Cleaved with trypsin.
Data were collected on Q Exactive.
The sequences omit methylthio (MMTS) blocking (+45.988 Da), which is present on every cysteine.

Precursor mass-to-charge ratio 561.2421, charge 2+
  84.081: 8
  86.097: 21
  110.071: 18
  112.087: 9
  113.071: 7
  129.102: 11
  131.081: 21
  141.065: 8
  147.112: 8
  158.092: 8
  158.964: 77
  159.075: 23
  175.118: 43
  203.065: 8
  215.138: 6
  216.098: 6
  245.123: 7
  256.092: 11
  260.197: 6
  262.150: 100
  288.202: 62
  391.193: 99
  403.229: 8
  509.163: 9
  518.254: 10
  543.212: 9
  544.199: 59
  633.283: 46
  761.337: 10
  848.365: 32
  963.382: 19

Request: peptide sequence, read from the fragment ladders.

The 2+ precursor at m/z 561.2421 corresponds to a neutral mass of 1120.470 Da.

y ladder (C-terminus first), start = water + proton (19.018):
y1 175.118: +156.100 = R
y2 288.202: +113.084 = L/I
y3 403.229: +115.027 = D
y4 518.254: +115.025 = D
y5 633.283: +115.029 = D
y6 761.337: +128.054 = Q
y7 848.365: +87.028 = S
MH+ exceeds the last y ion by 273.11, corresponding to a gap consistent with S + W

What the steps support is [gap 273.11]SQDDDLR; they leave the rest open. L stands for leucine or isoleucine, which have the same mass.

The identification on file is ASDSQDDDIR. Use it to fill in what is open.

Gap 273.11 -> ASD (273.096)
Its calculated mass is 1120.463 Da, and the precursor gives 1120.470.

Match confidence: 90%
Marked peaks: y1 175.118, y2 288.202, y3 403.229, y4 518.254, y5 633.283, y6 761.337, y7 848.365, b2 159.075, y1-NH3 158.092, b2-H2O 141.065, b3-H2O 256.092, a2 131.081, internal SD 203.065, internal SQ 216.098, L/I immonium 86.097, R-NH3 immonium 112.087